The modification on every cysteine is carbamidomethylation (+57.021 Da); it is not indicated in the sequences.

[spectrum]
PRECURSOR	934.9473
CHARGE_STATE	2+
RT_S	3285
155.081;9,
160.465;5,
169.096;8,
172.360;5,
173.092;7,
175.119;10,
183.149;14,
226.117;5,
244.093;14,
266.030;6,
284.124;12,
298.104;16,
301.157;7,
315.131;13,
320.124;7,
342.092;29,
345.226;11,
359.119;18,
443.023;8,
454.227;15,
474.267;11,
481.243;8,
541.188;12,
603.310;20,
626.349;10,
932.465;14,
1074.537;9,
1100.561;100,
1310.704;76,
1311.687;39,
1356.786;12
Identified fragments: y1 +R = 175.119 | y3 +GL = 345.226 | y4 +E = 474.267 | y5 +E = 603.310 | y8 +TLD = 932.465 | y10 +PA = 1100.561 | y12 +PL = 1310.704 | b3-H2O = 298.104 | b5-H2O = 541.188 | a2 = 173.092 | int(PA) = 169.096 | int(DQ) = 244.093 | int(ADQ) = 315.131 | int(DQD) = 359.119 | int(QDPL) = 454.227
Peptide candidates:
  EADQDPLPATLDEEGLR - 90%
Modified residues: none
Error: +0.1 ppm
Matched intensity: 65%
Cleavages seen: 7 of 16
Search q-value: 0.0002
Organism: Madurella mycetomatis
Neutral mass: 1867.880 Da
Stretches of unproven order: E1-D5, P6-L7, P8-A9, T10-D12, G15-L16

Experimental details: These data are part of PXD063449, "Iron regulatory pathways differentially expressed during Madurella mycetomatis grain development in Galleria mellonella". The sample originates from Madurella mycetomatis. Sample details: strain: MM55; material: mycelia; treatment: iron limitation; time: 7 days; medium: iron-deplete yeast nitrogen base with glucose and glutamine, pH 6.5; extract: SDS lysate, FASP tryptic digest. Protease for the digest: trypsin. How were the spectra acquired? On Q Exactive, using HCD.